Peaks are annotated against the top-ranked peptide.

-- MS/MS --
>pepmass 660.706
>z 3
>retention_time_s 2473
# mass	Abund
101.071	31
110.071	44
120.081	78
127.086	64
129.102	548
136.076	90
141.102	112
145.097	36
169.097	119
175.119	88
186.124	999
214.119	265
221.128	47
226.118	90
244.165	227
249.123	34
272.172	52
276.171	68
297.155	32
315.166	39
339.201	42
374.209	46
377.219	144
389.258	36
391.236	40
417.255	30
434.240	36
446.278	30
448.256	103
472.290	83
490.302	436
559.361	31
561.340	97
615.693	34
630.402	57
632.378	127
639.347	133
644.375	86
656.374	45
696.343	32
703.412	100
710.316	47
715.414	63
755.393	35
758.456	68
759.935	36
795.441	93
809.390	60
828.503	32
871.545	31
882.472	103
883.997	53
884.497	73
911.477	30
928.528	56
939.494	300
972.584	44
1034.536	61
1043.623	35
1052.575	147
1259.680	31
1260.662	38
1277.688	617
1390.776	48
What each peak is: 244.17 y2 +PK | 391.24 y3 +F | 448.26 y4 +G | 561.34 y5 +L | 632.38 y6 +A | 795.44 y7 +Y | 882.47 y8 +S | 939.49 y9 +G | 1052.58 y10 +L | 1277.69 y12 +PQ | 639.35 y12 2+ | 1390.78 y13 +I | 759.94 y14 2+ +K | 884.00 y16 2+ +TF | 214.12 b2 +NV | 315.17 b3 +T | 703.41 b6 +FKI | 928.53 b8 +PQ | 129.10 y1-H2O | 374.21 y3-NH3 | 1259.68 y12-H2O | 1260.66 y12-NH3 | 297.16 b3-H2O | 186.12 a2 | 221.13 TF-CO internal | 226.12 PQ internal | 249.12 TF internal | 276.17 FK internal | 339.20 IPQ internal | 377.22 TFK internal | 389.26 FKI internal | 490.30 TFKI internal | 101.07 imm. Q | 120.08 imm. F | 136.08 imm. Y | 884.50 y16 2+ 13C
Peptide call: NVTFKIPQLGSYALGFPK
Certainty: 99%
Formula: C95H146N22O24
Matched intensity: 79%
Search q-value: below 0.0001
Protein: PDZ domain-containing protein (Amuc_2107, B2UPN8)
Order taken from the database: N1-V2, P7-Q8, P17-K18

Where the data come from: The analysed material came from Akkermansia muciniphila ATCC BAA-835. Sample details: strain: MucT (ATCC BAA-835); material: cells; medium: basal medium; treatment: vehicle control; time: 21 h. Enzyme: trypsin. The instrument in this experiment was Orbitrap Exploris 480; ions were fragmented by HCD.